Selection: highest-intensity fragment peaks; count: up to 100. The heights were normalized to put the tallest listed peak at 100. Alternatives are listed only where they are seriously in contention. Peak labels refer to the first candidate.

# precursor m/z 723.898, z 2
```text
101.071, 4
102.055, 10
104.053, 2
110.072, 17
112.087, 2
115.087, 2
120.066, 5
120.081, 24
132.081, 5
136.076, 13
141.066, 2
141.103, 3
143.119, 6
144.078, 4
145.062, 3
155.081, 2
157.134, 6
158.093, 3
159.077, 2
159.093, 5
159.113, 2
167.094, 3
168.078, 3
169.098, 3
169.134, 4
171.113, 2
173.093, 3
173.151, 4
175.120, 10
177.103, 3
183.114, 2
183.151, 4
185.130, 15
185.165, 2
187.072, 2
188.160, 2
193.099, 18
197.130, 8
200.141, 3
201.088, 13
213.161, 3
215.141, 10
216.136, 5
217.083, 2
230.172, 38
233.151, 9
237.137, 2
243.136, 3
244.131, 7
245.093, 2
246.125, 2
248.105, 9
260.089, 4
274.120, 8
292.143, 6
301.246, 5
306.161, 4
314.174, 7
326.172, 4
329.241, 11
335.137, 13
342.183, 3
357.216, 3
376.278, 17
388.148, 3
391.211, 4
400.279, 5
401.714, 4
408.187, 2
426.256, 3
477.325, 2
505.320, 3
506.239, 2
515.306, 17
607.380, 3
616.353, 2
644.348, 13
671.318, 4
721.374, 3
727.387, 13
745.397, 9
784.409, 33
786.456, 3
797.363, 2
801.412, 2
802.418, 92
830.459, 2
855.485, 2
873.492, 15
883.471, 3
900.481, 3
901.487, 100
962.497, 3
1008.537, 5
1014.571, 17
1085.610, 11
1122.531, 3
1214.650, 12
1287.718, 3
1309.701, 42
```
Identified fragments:
102.06  y1-H2O
120.07  y1
141.07  int. TG-H2O
157.13  int. LA-CO
159.08  int. TG
173.09  int. AE-CO
185.13  int. LA
185.17  int. VL-CO
187.07  int. AD
201.09  int. AE
213.16  int. VL
215.14  y2-H2O
230.17  tag ion
233.15  y2
243.14  int. EI
301.25  a1
314.17  int. LAE
329.24  b1
400.28  b2
515.31  b3
616.35  a4
644.35  b4
727.39  b5-H2O
745.40  b5
784.41  b6-H2O
802.42  b6
873.49  a7
883.47  b7-H2O
901.49  b7
1014.57  b8
1085.61  b9
1214.65  b10
Putative peptide: [TMT6plex]-VADETGVLAEIT - almost certain
Chemical formula: C60[13C]4H108N13[15N]O23 | Share of listed intensity explained: 58% | Protein: Homoserine dehydrogenase (thrA, Q0K9F8) | Protein positions: 360-371 | Species: Cupriavidus necator | Measured neutral mass: 1445.781 Da | Cleavage: one end was not made by the enzyme

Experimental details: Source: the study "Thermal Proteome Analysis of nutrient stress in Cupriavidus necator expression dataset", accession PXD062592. organism=Cupriavidus necator H16. Recorded for this sample: strain: H16; material: cells. Protease for the digest: trypsin. These spectra were measured on Q Exactive. These are deconvoluted peaks, so an ion of higher charge, the precursor included, can appear at its 1+ m/z.